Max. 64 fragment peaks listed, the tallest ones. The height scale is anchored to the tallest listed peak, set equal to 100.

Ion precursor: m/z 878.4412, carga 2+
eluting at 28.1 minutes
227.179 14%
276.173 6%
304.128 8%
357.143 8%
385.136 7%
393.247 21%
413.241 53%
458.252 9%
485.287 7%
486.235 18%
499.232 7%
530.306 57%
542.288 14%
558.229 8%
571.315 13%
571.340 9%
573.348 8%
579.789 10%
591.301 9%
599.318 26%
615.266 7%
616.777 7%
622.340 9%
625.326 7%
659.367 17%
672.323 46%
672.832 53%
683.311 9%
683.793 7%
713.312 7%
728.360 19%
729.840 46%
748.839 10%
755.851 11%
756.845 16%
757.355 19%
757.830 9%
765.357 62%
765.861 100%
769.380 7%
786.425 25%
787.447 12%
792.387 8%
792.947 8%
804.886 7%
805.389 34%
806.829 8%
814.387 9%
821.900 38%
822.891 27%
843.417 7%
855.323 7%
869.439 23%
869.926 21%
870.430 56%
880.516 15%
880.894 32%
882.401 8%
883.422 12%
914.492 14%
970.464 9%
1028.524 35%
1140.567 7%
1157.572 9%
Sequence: ILADWENQQQHFVK
Probability: 99%
Modifications: none; Molecular formula: C80H118N22O23; Monoisotopic mass: 1754.8740 Da; Bonds covered: 12 of 13; Measured neutral mass: 1754.868 Da; Order taken from the database: none
Peaks accounted for:
ion	m/z
y3	393.247
y4	530.306
y6	786.425
y7	914.492
y8	1028.524
y9	1157.572
y10++	672.323
y11++	729.840
y12++	765.357
y13++	821.900
b2	227.179
b4	413.241
b5	599.318
b6	728.360
b8	970.464
b12++	755.851
b13++	805.389
y12-NH3++	756.845
parent-H2O++	869.439
parent-NH3++	869.926
internal-LADW	486.235
internal-WENQ	558.229
y12++ 13C	765.861

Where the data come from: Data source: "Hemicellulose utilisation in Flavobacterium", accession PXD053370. This one is from Flavobacterium sp. F52. Proteolytic enzyme: trypsin. The mass spectrometer used for acquisition was Orbitrap Fusion.